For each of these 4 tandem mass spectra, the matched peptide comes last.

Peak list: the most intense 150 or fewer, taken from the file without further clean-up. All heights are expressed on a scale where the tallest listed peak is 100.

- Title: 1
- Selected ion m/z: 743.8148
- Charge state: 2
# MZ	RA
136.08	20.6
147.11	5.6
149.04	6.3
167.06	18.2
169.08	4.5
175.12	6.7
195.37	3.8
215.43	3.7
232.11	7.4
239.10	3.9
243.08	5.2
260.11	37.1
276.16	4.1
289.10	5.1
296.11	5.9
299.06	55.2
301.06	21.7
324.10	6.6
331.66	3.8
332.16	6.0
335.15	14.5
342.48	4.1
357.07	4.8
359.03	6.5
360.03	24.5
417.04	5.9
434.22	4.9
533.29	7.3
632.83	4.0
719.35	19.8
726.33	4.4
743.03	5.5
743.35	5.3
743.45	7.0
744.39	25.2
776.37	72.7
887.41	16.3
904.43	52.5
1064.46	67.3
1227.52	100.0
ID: VC[Carbamidomethyl]YC[Carbamidomethyl]QGGEVVC[Carbamidomethyl]R (99%)
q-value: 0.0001
Neutral mass: 1485.615 Da
What each peak is: y10 at 1227.52, y7 at 776.37, y9 at 1064.46, y8 at 904.43, b2 at 260.11, imm Y at 136.08, y6 at 719.35, y8-NH3 at 887.41, y2 at 335.15, a2 at 232.11, y4 at 533.29, y1 at 175.12, int C[Carbamidomethyl]Y at 324.10, int C[Carbamidomethyl]Y-CO at 296.11, int C[Carbamidomethyl]Q at 289.10, y3 at 434.22

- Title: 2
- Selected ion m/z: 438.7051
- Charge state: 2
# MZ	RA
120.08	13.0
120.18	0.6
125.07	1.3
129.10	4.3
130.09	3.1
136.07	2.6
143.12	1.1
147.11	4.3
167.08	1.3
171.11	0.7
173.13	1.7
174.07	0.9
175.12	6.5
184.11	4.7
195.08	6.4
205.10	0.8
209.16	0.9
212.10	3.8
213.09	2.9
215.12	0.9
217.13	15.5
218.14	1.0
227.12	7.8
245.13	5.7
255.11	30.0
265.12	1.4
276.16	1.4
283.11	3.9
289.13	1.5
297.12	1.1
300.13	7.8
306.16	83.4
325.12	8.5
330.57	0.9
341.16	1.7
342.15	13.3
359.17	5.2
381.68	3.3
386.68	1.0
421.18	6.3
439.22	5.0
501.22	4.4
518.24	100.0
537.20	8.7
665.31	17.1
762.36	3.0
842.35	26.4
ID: NPFPDMR (99%)
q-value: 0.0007
Neutral mass: 875.396 Da
What each peak is: y4 at 518.24, y2 at 306.16, y5 at 665.31, int PF-CO at 217.13, b3-NH3 at 342.15, imm F at 120.08, y1 at 175.12, b2-NH3 at 195.08, y3 at 421.18, int PF at 245.13, b3 at 359.17, a2 at 184.11, y4-NH3 at 501.22, b2 at 212.10, y6(2+) at 381.68, y6 at 762.36, int PD at 213.09, b3-H2O at 341.16, y2-NH3 at 289.13, int PF-CO+i at 218.14

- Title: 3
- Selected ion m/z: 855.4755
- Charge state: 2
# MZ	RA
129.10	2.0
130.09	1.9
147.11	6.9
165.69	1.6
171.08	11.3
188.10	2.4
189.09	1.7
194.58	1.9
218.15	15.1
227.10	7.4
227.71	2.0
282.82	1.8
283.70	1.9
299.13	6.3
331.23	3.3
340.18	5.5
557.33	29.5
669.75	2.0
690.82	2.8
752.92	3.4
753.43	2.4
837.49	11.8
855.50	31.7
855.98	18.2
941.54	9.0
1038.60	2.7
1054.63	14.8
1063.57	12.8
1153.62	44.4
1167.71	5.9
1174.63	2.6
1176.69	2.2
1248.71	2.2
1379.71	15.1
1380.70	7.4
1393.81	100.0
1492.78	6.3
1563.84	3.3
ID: STQPELIIRDPEIAK (99%)
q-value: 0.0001
Neutral mass: 1708.936 Da
What each peak is: y12 at 1393.81, b10 at 1153.62, y5 at 557.33, y2 at 218.15, b12 at 1379.71, y9 at 1054.63, b2-H2O at 171.08, y8 at 941.54, int PE at 227.10, y1 at 147.11, b3-H2O at 299.13, b13 at 1492.78, y10 at 1167.71, int PEL at 340.18, y13-NH3(2+) at 752.92, y3 at 331.23, b14 at 1563.84, b9 at 1038.60, y1-H2O at 129.10, y1-NH3 at 130.09, b2 at 189.09

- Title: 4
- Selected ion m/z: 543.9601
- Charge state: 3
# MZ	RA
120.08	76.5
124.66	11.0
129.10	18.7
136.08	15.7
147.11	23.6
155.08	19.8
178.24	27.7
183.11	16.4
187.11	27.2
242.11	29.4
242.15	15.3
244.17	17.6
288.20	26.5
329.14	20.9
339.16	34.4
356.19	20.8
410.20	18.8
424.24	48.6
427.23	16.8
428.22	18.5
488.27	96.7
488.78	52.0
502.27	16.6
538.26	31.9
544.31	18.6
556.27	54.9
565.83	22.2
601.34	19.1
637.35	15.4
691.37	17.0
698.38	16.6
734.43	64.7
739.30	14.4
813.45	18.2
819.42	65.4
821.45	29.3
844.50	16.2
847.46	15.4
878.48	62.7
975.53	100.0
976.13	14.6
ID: QVQAEVPGSPIFVMK (99%)
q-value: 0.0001
Neutral mass: 1628.858 Da
What each peak is: y9 at 975.53, y9(2+) at 488.27, imm F at 120.08, y6 at 734.43, y8 at 878.48, b5 at 556.27, b3-NH3 at 339.16, b5-H2O at 538.26, int PGS at 242.11, y7 at 821.45, y1 at 147.11, int QAE at 329.14, b3 at 356.19, int PG at 155.08, b4-NH3 at 410.20, y1-H2O at 129.10, b4 at 427.23

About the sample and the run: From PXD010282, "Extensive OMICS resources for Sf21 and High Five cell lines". Species listed for the study: Spodoptera frugiperda and Trichoplusia ni. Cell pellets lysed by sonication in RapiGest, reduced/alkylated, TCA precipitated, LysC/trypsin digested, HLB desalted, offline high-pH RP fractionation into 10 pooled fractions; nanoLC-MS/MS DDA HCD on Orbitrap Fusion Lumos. The protease here was trypsin. These are deconvoluted peaks, so an ion of higher charge, the precursor included, can appear at its 1+ m/z.